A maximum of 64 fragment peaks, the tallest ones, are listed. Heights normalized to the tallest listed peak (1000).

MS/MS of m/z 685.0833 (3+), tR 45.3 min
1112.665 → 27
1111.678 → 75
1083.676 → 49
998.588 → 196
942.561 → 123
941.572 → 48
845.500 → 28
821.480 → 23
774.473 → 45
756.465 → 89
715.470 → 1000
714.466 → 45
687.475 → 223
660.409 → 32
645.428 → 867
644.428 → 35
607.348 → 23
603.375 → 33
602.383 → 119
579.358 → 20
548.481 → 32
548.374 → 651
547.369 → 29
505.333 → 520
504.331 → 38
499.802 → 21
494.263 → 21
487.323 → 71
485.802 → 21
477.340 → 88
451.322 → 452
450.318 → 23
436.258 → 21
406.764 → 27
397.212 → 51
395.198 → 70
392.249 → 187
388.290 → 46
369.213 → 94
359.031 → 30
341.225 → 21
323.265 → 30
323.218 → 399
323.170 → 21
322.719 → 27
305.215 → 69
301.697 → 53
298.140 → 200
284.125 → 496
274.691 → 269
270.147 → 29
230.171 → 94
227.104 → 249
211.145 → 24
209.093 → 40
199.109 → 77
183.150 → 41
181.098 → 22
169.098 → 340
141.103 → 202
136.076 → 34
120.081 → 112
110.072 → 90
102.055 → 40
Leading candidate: [+304.2071]-SLPLPEGLPAEPPK[+304.2071]
Match confidence: 99%
Modifications: a TMTpro tag on the N-terminus and a TMTpro tag on K14
From protein: Proline-rich transmembrane protein 3 (Prrt3, Q6PE13)
Position in protein: 269-282
Protein's organism: Mus musculus
Marked peaks: y1 (451.322) | y2 (548.374) | y2 2+ (274.691) | y3 (645.428) | y3 2+ (323.218) | y4 (774.473) | y6 (942.561) | y8 (1112.665) | b1 (392.249) | b2 (505.333) | b3 (602.383) | b4 (715.470) | b6 (941.572) | b7 (998.588) | b8 (1111.678) | y4-H2O (756.465) | b2-H2O (487.323) | a2 (477.340) | a4 (687.475) | a8 (1083.676) | int(PA-CO) (141.103) | int(PA) (169.098) | int(LP-CO) (183.150) | int(PE-CO) (199.109) | int(PE-H2O) (209.093) | int(LP) (211.145) | int(PE) (227.104) | int(PEG) (284.125) | int(PAE) (298.140) | int(LPEG) (397.212) | int(PLPEG) (494.263) | int(PLPEGL) (607.348) | E immonium (102.055) | intact tag (305.215)

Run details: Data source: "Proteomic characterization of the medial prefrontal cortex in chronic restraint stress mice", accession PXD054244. Organism(s): Mus musculus. Conditions of this sample: material: medial prefrontal cortex. Peptides were generated by digestion with trypsin. Acquisition was done on Orbitrap Fusion Lumos.